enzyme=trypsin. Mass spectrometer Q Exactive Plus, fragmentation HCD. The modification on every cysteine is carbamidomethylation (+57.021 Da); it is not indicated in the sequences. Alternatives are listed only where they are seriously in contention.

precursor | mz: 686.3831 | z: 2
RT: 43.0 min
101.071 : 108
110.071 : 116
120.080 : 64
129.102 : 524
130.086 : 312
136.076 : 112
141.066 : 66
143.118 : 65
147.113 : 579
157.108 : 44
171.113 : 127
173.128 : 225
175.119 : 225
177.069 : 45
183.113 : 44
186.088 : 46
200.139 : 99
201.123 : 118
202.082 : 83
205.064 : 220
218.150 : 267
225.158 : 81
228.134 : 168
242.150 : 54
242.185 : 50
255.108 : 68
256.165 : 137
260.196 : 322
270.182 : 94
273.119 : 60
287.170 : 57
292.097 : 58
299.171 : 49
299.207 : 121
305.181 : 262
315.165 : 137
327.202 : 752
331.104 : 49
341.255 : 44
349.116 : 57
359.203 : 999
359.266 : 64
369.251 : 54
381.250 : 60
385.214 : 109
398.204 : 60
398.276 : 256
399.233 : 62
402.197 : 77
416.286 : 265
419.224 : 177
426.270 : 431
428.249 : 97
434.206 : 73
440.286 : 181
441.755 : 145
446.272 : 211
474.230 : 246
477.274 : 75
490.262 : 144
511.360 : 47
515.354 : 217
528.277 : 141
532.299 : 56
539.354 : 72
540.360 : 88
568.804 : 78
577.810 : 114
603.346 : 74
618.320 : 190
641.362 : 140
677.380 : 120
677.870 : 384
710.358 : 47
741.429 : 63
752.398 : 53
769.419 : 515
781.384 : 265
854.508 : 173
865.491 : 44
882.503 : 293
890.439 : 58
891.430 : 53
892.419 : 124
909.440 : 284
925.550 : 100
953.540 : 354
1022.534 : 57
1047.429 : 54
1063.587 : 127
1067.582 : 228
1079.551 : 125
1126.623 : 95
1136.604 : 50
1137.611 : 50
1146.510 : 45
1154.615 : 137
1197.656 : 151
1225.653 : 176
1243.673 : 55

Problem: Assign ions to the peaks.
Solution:
147.113: y1
218.150: y2
305.181: y3
419.224: y4
490.262: y5
603.346: y6
399.233: b3
528.277: b4
641.362: b5
769.419: b6
385.214: b6++
882.503: b7
441.755: b7++
953.540: b8
477.274: b8++
1067.582: b9
1154.615: b10
577.810: b10++
1225.653: b11
129.102: y1-H2O
130.086: y1-NH3
200.139: y2-H2O
201.123: y2-NH3
287.170: y3-H2O
402.197: y4-NH3
752.398: b6-NH3
1136.604: b10-H2O
568.804: b10-H2O++
741.429: a6
854.508: a7
925.550: a8
1126.623: a10
1197.656: a11
677.380: precursor-H2O++
677.870: precursor-NH3++
255.108: int ANS-H2O
273.119: int ANS
299.171: int LAN
426.270: int LQLA
101.071: immonium Q
1137.611: b10-H2O iso1

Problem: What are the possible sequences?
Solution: RLEELQLANSAK
How sure: 0.99
Alternatives: n/a

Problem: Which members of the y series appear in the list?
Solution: y1, y2, y3, y4, y5 and y6.

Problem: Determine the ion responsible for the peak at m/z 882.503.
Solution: m/z 882.503 corresponds to b7, i.e. the first 7 residues (RLEELQL), charge 1+.

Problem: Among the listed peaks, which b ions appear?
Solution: b3, b4, b5, b6, b7, b8, b9, b10 and b11.